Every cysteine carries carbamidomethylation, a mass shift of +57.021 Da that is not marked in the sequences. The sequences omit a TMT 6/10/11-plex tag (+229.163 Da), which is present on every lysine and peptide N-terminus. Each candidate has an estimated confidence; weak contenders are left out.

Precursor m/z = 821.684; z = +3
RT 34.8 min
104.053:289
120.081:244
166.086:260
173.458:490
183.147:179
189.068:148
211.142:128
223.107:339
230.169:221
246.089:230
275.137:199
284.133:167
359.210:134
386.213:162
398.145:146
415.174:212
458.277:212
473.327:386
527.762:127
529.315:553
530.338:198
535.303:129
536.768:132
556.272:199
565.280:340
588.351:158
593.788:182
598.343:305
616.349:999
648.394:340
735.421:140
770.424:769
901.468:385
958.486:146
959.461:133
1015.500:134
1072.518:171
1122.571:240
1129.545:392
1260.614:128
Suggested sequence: EVASPGMGGGGMGGMGGMGGMGGMGF - 0.90
Mods: only the fixed ones | Elemental formula: C96[13C]4H160N27[15N]O32S6 | Share of listed intensity explained: 58% | Bonds covered: 12 of 25 | Observed mass: 2462.030 Da
Annotation: 104.053: M immonium; 120.081: F immonium; 166.086: y1; 189.068: int GM; 223.107: y2; 230.169: intact tag; 246.089: int GMG; 359.210: b1; 458.277: b2; 529.315: b3; 588.351: a4; 598.343: b4-H2O; 616.349: b4; 770.424: b6; 901.468: b7; 958.486: b8; 1015.500: b9; 1072.518: b10; 1129.545: b11

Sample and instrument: Taxonomy: Arabidopsis thaliana. Experimental condition: material: seedling. Cleavage enzyme: trypsin. Fragmentation was carried out by HCD, with Q Exactive as the instrument.